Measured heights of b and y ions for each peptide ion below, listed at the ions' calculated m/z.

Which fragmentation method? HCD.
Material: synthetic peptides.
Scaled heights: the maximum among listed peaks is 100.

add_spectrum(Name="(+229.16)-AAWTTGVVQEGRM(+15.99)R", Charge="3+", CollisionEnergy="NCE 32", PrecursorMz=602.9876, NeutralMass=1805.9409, msms=[(817.441, 100.0, "b6"), (916.509, 64.0, "b7"), (175.119, 50.0, "y1"), (268.142, 32.0, "y4^2"), (558.324, 30.0, "b3"), (301.207, 24.0, "b1"), (743.404, 24.0, "b12^2"), (816.922, 24.0, "b13^2"), (659.371, 22.0, "b4"), (1015.577, 21.0, "b8"), (753.878, 16.0, "y13^2"), (760.419, 16.0, "b5"), (372.244, 15.0, "b2"), (1272.679, 13.0, "b10"), (718.359, 12.0, "y12^2"), (396.693, 6.0, "y6^2"), (446.227, 6.0, "y7^2"), (792.378, 6.0, "y6"), (322.154, 5.0, "y2"), (535.277, 5.0, "y4"), (625.320, 5.0, "y11^2"), (891.447, 5.0, "y7"), (332.663, 4.0, "y5^2"), (1143.636, 4.0, "b9"), (524.272, 3.0, "y9^2")])

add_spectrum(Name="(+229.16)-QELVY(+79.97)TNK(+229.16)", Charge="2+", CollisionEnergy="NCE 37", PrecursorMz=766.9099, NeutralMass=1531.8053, msms=[(376.276, 100.0, "y1"), (487.271, 93.0, "b2"), (358.229, 92.0, "b1"), (600.355, 69.0, "b3"), (699.424, 61.0, "b4"), (591.366, 38.0, "y3"), (834.396, 37.0, "y4"), (490.319, 36.0, "y2"), (1175.591, 31.0, "y7"), (1046.548, 30.0, "y6"), (942.453, 28.0, "b5"), (933.464, 23.0, "y5")])

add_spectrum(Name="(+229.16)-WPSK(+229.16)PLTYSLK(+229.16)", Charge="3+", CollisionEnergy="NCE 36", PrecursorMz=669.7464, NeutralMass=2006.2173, msms=[(796.495, 100.0, "y10^2"), (416.250, 30.0, "b1"), (1050.640, 28.0, "y7"), (376.276, 14.0, "y1"), (576.392, 13.0, "y3"), (479.300, 12.0, "b4^2"), (840.503, 12.0, "y5"), (739.455, 10.0, "y4"), (634.892, 8.0, "b7^2"), (759.940, 7.0, "b9^2"), (489.360, 6.0, "y2"), (584.368, 6.0, "b6^2"), (716.424, 6.0, "b8^2"), (816.482, 5.0, "b10^2"), (747.968, 4.0, "y9^2"), (704.452, 3.0, "y8^2"), (527.826, 2.0, "b5^2"), (600.334, 2.0, "b3"), (953.587, 2.0, "y6")])

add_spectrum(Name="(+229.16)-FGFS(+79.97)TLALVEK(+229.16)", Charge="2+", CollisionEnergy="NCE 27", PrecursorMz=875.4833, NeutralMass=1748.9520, msms=[(376.276, 100.0, "y1"), (1002.640, 80.0, "y7"), (505.318, 71.0, "y2"), (717.471, 70.0, "y4"), (788.508, 62.0, "y5"), (604.387, 52.0, "y3"), (377.239, 43.0, "b1"), (581.328, 41.0, "b3"), (1146.580, 34.0, "b8"), (434.260, 30.0, "b2"), (962.459, 30.0, "b6"), (901.592, 28.0, "y6"), (1033.496, 25.0, "b7"), (1245.648, 24.0, "b9"), (748.327, 20.0, "b4"), (1169.638, 20.0, "y8"), (1373.728, 18.0, "y10")])

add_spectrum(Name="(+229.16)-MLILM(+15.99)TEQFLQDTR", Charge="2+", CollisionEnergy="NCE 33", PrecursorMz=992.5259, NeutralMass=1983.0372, msms=[(276.167, 100.0, "y2"), (474.295, 50.0, "b2"), (587.379, 48.0, "b3"), (361.211, 39.0, "b1"), (700.463, 30.0, "b4"), (175.119, 11.0, "y1"), (907.463, 10.0, "y7"), (1036.506, 10.0, "y8"), (1137.553, 9.0, "y9"), (847.498, 8.0, "b5"), (391.194, 6.0, "y3"), (1397.673, 6.0, "y11"), (519.252, 5.0, "y4"), (779.405, 5.0, "y6"), (1284.589, 5.0, "y10"), (632.336, 4.0, "y5"), (1077.589, 4.0, "b7"), (948.546, 3.0, "b6"), (1205.647, 3.0, "b8"), (1510.757, 3.0, "y12"), (1708.885, 3.0, "b12"), (1352.716, 2.0, "b9"), (1465.800, 2.0, "b10"), (1623.841, 2.0, "y13")])

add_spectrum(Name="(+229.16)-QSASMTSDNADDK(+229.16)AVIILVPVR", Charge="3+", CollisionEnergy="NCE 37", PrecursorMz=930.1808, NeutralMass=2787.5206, msms=[(668.966, 100.0, "y10^2"), (726.479, 63.0, "y11^2"), (175.119, 57.0, "y1"), (371.240, 57.0, "y3"), (358.229, 49.0, "b1"), (876.533, 44.0, "y14^2"), (990.491, 42.0, "b15^2"), (1047.033, 37.0, "b16^2"), (1037.477, 33.0, "b8"), (603.330, 30.0, "b4"), (940.957, 29.0, "b14^2"), (516.298, 28.0, "b3"), (1103.575, 27.0, "b17^2"), (445.261, 24.0, "b2"), (809.561, 23.0, "y7"), (734.370, 22.0, "b5"), (696.477, 21.0, "y6"), (905.438, 20.0, "b13^2"), (979.666, 20.0, "y9"), (583.393, 18.0, "y5"), (470.309, 17.0, "y4"), (1160.117, 17.0, "b18^2"), (1452.611, 17.0, "b12"), (1216.157, 16.0, "y21^2"), (1337.584, 16.0, "b11"), (835.418, 15.0, "b6"), (908.629, 15.0, "y8"), (1307.712, 15.0, "b21^2"), (1028.086, 11.0, "y17^2"), (1137.122, 11.0, "y19^2"), (783.993, 9.0, "y12^2"), (819.511, 8.0, "y13^2"), (977.562, 8.0, "y16^2"), (1172.641, 8.0, "y20^2"), (1151.520, 7.0, "b9"), (922.450, 6.0, "b7"), (1093.606, 6.0, "y18^2"), (1209.651, 6.0, "b19^2"), (1336.924, 6.0, "y10"), (934.046, 4.0, "y15^2"), (1222.557, 3.0, "b10"), (1566.978, 3.0, "y12"), (274.187, 2.0, "y2")])